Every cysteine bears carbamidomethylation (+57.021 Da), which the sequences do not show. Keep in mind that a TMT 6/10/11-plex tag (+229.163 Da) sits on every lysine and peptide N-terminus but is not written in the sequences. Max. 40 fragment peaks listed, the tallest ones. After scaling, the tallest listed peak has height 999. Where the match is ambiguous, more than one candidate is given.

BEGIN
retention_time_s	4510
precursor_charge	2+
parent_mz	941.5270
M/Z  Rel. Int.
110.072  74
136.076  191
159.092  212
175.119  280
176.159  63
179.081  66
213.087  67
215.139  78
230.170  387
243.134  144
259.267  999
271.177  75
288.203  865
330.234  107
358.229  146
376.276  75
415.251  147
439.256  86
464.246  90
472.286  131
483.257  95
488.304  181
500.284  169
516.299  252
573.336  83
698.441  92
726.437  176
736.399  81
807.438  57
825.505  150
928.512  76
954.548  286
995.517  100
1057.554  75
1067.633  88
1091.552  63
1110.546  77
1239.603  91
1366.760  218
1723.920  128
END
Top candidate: QGTPLVEIVSEPDIR
Est. probability: 99%
Precursor error: -0.8 ppm; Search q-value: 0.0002; Source protein: Aspartyl/glutamyl-tRNA(Asn/Gln) amidotransferase subunit B (gatB, O30509); Organism: Bacillus subtilis; Neutral mass: 1881.039 Da
Peaks accounted for: 175.119 [y(1)]; 213.087 [int(PD)]; 215.139 [int(EI-CO)]; 230.170 [whole tag]; 243.134 [int(EI)]; 271.177 [y(2)-NH3]; 288.203 [y(2)]; 330.234 [a(1)]; 358.229 [b(1)]; 415.251 [b(2)]; 439.256 [int(PLVE)]; 483.257 [y(4)-NH3]; 488.304 [a(3)]; 500.284 [y(4)]; 516.299 [b(3)]; 698.441 [a(5)]; 726.437 [b(5)]; 825.505 [b(6)]; 928.512 [y(8)]; 954.548 [b(7)]; 1057.554 [y(9)]; 1067.633 [b(8)]; 1366.760 [y(12)]

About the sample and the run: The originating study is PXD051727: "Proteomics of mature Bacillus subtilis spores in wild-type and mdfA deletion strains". Biological source: Bacillus subtilis PY79. Digested with trypsin. Data acquired on Orbitrap Fusion.